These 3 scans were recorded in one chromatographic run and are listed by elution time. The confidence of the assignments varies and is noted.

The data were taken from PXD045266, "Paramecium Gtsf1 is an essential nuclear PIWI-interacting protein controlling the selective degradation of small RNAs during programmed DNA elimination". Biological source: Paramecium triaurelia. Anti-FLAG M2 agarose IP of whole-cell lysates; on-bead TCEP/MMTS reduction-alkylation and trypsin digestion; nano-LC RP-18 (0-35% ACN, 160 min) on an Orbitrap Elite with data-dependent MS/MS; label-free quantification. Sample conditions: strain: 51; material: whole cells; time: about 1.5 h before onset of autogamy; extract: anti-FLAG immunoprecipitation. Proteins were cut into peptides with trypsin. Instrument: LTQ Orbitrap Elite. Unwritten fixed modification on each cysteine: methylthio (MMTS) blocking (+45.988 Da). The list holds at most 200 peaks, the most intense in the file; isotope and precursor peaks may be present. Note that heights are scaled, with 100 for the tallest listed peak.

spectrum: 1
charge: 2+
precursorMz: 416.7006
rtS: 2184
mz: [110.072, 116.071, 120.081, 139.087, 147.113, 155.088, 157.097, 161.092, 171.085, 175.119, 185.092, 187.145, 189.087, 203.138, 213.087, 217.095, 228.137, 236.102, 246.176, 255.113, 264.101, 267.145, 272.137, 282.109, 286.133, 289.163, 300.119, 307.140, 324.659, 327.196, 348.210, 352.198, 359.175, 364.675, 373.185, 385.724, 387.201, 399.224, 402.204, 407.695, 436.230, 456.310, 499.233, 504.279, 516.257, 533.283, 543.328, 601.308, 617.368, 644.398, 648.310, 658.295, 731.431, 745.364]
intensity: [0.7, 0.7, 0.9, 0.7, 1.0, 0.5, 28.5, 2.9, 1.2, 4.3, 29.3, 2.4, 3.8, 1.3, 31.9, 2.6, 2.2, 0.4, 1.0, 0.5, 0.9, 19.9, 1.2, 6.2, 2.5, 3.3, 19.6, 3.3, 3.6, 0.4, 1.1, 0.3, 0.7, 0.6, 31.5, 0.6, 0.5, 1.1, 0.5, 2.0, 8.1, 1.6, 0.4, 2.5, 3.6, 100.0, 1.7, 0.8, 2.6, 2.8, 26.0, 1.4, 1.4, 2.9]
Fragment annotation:
175.119 y1 +R
533.283 y4 +VMQ
267.145 y4^2+
648.310 y5 +D
324.659 y5^2+
745.364 y6 +P
373.185 y6^2+
185.092 b2 +SP
300.119 b3 +D
658.295 b6 +VMQ
516.257 y4-NH3
364.675 y6-NH3^2+
282.109 b3-H2O
157.097 a2
407.695 p-H2O^2+
213.087 PD internal
359.175 VMQ internal
Sequence: SPDVMQR
Reliability: 50%
Not ruled out: anything else - 50%

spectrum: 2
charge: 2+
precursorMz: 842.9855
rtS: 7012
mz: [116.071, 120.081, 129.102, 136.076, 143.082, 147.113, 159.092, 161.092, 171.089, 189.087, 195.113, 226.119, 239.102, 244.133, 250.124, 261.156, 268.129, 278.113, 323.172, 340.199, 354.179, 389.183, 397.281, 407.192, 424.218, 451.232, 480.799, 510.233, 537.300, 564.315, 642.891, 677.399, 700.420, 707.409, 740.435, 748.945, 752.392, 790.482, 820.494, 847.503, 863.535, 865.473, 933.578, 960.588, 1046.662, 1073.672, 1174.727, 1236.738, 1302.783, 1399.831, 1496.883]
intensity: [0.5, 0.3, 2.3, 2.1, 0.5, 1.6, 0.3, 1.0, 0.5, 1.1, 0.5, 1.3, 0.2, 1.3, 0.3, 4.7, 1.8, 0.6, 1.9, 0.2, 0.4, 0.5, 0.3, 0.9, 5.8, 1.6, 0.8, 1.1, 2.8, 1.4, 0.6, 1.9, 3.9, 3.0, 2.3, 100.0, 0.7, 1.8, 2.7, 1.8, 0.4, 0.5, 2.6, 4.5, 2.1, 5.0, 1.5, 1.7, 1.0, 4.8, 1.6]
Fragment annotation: no assignments
Sequence: not identified

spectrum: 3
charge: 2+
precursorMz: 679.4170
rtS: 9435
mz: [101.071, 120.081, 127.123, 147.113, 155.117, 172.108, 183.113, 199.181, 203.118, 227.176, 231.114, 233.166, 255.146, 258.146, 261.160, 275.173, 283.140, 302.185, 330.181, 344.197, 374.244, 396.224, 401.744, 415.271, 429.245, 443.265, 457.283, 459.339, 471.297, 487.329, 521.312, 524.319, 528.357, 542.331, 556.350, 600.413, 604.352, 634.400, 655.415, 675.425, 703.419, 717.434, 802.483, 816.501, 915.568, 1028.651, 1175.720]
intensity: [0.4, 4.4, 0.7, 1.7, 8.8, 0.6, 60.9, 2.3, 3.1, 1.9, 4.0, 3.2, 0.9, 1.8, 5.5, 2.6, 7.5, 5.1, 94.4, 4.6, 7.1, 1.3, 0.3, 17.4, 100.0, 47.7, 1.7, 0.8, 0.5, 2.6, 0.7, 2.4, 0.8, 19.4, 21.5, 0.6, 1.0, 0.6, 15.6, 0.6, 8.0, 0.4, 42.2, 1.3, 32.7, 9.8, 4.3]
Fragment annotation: no assignments
Sequence: none found